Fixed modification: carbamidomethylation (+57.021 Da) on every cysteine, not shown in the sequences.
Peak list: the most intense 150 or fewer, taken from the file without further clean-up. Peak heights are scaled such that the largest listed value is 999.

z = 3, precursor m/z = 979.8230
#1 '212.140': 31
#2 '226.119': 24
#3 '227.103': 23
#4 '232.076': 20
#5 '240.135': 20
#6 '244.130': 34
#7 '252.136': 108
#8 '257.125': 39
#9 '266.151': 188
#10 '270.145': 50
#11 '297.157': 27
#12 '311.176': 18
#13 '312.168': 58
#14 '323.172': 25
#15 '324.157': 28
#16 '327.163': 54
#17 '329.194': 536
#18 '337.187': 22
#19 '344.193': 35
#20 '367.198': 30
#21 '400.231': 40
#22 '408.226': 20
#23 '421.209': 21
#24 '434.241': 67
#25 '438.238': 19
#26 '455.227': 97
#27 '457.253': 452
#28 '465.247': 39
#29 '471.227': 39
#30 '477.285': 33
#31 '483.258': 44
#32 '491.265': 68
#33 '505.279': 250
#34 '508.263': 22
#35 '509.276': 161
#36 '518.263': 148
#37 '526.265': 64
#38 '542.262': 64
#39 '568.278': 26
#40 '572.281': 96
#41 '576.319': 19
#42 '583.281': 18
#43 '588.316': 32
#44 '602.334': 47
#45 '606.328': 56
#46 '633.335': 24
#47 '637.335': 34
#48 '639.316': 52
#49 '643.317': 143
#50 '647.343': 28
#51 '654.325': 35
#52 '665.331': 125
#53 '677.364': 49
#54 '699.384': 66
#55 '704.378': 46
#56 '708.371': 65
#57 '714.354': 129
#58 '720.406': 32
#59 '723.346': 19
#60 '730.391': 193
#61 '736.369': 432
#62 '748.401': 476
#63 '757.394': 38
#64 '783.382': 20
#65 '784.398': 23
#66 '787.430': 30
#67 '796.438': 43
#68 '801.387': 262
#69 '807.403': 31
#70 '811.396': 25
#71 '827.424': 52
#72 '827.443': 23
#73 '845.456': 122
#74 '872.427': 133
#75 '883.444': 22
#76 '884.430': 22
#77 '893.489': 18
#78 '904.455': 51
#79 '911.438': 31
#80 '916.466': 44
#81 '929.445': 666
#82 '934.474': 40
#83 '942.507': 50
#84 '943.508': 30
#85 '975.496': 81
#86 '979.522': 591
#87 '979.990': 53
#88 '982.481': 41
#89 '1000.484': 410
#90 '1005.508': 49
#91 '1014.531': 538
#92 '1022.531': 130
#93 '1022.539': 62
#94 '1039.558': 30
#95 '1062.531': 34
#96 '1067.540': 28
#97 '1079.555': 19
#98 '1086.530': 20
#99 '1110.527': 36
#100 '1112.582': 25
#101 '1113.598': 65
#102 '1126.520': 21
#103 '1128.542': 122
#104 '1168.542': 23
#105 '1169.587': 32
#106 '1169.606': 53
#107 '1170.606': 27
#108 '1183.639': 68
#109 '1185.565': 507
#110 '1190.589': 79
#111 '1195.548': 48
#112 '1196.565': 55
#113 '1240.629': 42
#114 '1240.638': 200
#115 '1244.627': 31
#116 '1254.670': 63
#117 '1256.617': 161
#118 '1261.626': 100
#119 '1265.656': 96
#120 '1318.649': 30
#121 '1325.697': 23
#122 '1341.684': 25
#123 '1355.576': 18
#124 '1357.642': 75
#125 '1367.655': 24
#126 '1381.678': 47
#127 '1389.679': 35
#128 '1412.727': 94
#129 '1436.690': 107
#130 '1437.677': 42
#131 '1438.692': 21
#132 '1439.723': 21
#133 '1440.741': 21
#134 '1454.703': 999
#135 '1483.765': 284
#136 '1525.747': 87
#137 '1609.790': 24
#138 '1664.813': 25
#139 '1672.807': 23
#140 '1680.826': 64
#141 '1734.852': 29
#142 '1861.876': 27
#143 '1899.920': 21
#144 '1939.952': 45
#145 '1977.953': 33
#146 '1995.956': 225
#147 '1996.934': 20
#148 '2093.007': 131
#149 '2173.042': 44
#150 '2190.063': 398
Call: AATPPAPAAPPPPEFAPTAGQAGASAADGAPGR, probability 99%
Mods: none
Chemical formula: C129H197N37O42
Intensity explained: 66%
Bond coverage: 25 of 32
Protein match: Serine protease HhoA (hhoA2, A0ABY3Z3X9)
Organism: Streptomyces rimosus
Residues the ladder does not order: A1-T3, P13-E14, T18-A19, P31-R33
What each peak is:
226.12: b3-H2O
227.10: internal PE
240.14: internal APA
244.13: b3
252.14: internal ATP-H2O
257.13: internal AGQ
266.15: internal PPA
270.15: internal ATP
312.17: y3-NH3
323.17: b4-H2O
324.16: internal PPE
329.19: y3
337.19: internal PAPA
367.20: internal ATPP
400.23: y4
408.23: internal PAPAA
421.21: internal PPPE
434.24: internal PPAPA
438.24: b5
455.23: internal PTAGQ
457.25: y5
471.23: internal PPEF
491.27: b6-H2O
505.28: internal PPAPAA
509.28: b6
518.26: internal PPPPE
526.27: internal PTAGQA
542.26: internal PPEFA
568.28: internal PPPEF
572.28: y6
588.32: b7-H2O
606.33: b7
639.32: internal PPPEFA
643.32: y7
665.33: internal PPPPEF
677.36: b8
714.35: y8
720.41: a9
730.39: b9-H2O
748.40: b9
783.38: y9-H2O
801.39: y9
827.44: b10-H2O
845.46: b10
872.43: y10
911.44: y11-H2O
929.45: y11
942.51: b11
943.51: b11 iso1
982.48: y12-H2O
1000.48: y12
1039.56: b12
1086.53: y24-H2O(2+)
1110.53: y13-H2O
1128.54: y13
1168.54: y14-NH3
1185.57: y14
1265.66: b14
1357.64: y16
1389.68: y31-NH3(2+)
1412.73: b15
1436.69: y17-H2O
1454.70: y17
1483.77: b16
1525.75: y18
1672.81: y19
1977.95: y22-H2O
1995.96: y22
2093.01: y23
2173.04: y24-NH3
2190.06: y24

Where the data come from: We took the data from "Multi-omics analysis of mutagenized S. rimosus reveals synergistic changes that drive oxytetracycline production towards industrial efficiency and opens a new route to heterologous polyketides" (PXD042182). Material from Streptomyces rimosus subsp. rimosus was analysed. Sample details: material: cells. The digest was prepared with trypsin. Data acquired on Q Exactive HF. Charge deconvolution was applied to those fragments whose charge was readable.